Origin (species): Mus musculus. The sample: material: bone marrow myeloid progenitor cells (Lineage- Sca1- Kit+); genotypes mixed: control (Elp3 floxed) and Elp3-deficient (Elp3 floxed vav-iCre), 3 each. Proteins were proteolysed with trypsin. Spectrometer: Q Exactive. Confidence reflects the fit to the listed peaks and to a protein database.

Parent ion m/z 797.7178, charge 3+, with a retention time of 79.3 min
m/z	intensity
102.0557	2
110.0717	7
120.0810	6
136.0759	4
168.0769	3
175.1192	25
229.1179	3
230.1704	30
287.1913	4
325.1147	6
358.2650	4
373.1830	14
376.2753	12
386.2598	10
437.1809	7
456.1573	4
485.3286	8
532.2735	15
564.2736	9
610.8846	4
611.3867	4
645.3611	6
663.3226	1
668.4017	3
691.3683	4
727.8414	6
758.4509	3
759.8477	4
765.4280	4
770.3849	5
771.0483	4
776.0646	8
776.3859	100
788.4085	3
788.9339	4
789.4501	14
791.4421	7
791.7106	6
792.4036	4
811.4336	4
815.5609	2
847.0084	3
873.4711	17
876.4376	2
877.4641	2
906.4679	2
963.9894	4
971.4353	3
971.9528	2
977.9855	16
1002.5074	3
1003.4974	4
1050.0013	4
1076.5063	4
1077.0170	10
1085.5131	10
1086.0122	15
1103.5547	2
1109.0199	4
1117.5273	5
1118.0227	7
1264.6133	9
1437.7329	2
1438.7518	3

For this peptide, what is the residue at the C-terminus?
R = arginine.

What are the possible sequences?
(+229.16)-GVVC(+57.02)IDEFDK(+229.16)MSDM(+15.99)DR - very high, 98%

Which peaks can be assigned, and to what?
776.3859	precursor-64^3+
230.1704	whole tag
175.1192	y1
873.4711	b6
977.9855	b13^2+
532.2735	y7-64^2+
373.1830	y3-64
386.2598	b2
1264.6133	b9
564.2736	y7^2+
485.3286	b3
437.1809	y3
120.0810	Imm-F
791.7106	precursor-18^3+
727.8414	y10-64^2+
645.3611	b4
1109.0199	b15^2+
287.1913	b1
358.2650	a2
759.8477	y10^2+
691.3683	int. DK(+229.16)MS
811.4336	b10^2+
758.4509	b5
1002.5074	b7
102.0557	Imm-E